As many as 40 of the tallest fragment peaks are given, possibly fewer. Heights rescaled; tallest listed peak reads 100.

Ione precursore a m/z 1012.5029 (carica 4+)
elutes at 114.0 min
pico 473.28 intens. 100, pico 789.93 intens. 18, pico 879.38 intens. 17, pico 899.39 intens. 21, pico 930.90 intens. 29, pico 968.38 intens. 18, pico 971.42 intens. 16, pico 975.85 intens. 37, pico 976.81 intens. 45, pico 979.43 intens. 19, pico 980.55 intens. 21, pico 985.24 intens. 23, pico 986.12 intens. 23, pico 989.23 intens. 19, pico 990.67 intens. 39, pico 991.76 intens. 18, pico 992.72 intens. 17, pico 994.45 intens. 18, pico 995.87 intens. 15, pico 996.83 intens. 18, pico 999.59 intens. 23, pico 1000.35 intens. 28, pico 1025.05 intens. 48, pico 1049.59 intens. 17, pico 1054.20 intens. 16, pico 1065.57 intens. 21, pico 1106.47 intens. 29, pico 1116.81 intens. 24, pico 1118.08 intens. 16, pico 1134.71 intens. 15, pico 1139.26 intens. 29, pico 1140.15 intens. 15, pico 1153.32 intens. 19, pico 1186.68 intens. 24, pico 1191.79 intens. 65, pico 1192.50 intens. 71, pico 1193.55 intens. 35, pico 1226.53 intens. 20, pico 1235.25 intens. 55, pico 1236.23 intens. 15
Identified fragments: y2 (473.28), y13^2+ (789.93), y17^2+ (1000.35), y18^2+ (1049.59), y20^2+ (1134.71), b6 (879.38), b7 (994.45), b17^2+ (1025.05), b19^2+ (1118.08), b20^2+ (1191.79), b21^2+ (1235.25)
Candidate: (+229.16)-QASSIYDDSYLGYSVAVGEFSGDDTEDFVAGVPK(+229.16) [60%]
Neutral mass: 4045.982 Da

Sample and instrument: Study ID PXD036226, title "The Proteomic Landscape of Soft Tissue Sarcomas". This one is from Homo sapiens. Recorded for this sample: material: formalin-fixed paraffin-embedded tumour tissue; clinical group: soft tissue sarcoma; mixed: 10 sarcoma patient samples plus pooled reference; fraction: high-pH fraction 04. The sample was digested using trypsin. Fragment spectra were generated by CID and measured on Orbitrap Fusion Lumos. MS2 resolution: low (0.5 m/z tolerance).